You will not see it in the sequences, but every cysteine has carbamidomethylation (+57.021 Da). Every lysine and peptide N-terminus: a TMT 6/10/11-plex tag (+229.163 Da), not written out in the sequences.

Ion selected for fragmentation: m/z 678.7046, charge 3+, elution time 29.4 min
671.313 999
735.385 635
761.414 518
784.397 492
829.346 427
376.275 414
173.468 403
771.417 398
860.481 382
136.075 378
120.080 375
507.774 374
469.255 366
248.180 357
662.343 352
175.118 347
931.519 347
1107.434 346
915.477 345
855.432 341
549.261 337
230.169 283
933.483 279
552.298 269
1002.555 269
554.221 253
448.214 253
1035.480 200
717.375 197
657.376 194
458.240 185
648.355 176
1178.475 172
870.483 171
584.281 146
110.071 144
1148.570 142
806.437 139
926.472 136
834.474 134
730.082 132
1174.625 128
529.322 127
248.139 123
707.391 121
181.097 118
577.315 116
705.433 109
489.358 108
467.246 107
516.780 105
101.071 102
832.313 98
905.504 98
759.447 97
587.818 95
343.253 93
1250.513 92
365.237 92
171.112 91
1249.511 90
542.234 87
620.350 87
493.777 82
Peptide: AFQ(deam)ASPTVAAVVLTGSER 0.95
Mods: deamidation on Q3 | Formula: C87[13C]4H149N22[15N]O29 | Monoisotopic mass: 2033.0996 Da | Error: -3.8 ppm | Cleavages seen: 12 of 17 | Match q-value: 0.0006 | Source protein: Probable enoyl-CoA hydratase, mitochondrial (CTHT_0070770, G0SFG9) | Residues: 75-92 | Protein's organism: Chaetomium thermophilum | Precursor neutral mass: 2033.092 Da | Order taken from the database: A1-Q3, P6-T7, G15-E17
What each peak is: y1 = 175.118, y4 = 448.214, y5 = 549.261, y6 = 662.343, y7 = 761.414, y8 = 860.481, y9 = 931.519, y10 = 1002.555, b3 = 577.315, b4 = 648.355, b5 = 735.385, b7 = 933.483, b10 = 1174.625, b5-H2O = 717.375, b7-H2O = 915.477, a5 = 707.391, immonium F = 120.080, whole tag = 230.169

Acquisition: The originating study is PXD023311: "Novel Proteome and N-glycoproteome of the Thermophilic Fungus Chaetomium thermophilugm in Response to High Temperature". The sample comes from Thermochaetoides thermophila. Sample conditions: strain: CGMCC 3.17990; material: mycelium; medium: CCM medium; time: 3 days growth; temperature: 30, 50 and 55 °C mixed in one TMT set; fraction: 7. The peptides result from digestion with trypsin. The instrument was Q Exactive Plus, and the fragmentation method was HCD.